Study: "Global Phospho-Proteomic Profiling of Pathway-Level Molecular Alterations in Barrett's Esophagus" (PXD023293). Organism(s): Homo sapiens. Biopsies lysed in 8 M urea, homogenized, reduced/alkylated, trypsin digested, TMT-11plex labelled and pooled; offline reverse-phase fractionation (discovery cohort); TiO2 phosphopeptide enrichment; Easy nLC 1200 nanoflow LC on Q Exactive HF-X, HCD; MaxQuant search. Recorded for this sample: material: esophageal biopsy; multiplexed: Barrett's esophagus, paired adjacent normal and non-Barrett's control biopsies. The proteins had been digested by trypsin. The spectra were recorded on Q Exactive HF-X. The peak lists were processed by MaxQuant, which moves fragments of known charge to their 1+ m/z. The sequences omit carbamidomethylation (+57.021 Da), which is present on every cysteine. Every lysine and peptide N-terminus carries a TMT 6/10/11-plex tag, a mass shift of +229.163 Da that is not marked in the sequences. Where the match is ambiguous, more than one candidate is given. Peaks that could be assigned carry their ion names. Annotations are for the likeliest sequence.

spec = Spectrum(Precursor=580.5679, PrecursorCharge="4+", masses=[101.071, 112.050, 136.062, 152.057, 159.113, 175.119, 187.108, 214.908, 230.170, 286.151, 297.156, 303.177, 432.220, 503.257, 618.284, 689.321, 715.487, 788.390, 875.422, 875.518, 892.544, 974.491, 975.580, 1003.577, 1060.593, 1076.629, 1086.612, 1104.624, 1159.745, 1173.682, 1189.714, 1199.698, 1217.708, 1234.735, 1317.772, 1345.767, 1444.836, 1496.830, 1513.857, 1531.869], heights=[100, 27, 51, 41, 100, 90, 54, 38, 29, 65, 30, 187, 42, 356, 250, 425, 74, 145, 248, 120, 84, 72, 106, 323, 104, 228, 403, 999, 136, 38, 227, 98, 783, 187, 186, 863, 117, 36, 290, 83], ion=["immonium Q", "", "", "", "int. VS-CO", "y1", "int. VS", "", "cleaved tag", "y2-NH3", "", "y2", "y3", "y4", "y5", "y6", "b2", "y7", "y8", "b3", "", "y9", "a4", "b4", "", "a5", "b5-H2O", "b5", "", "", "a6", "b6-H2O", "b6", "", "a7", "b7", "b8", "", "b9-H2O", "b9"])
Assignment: KQCQTLQVSVADAEQR
Confidence: 99%
Alternatives: none close
Molecular formula: C91[13C]8H169N27[15N]2O32S
Precursor error: +0.3 ppm
Explained intensity: 90%
Bonds covered: 14 of 15
From protein: Keratin, type II cytoskeletal 4 (KRT4, P19013)
Protein positions: 374-389
Species: Homo sapiens
Precursor neutral mass: 2318.242 Da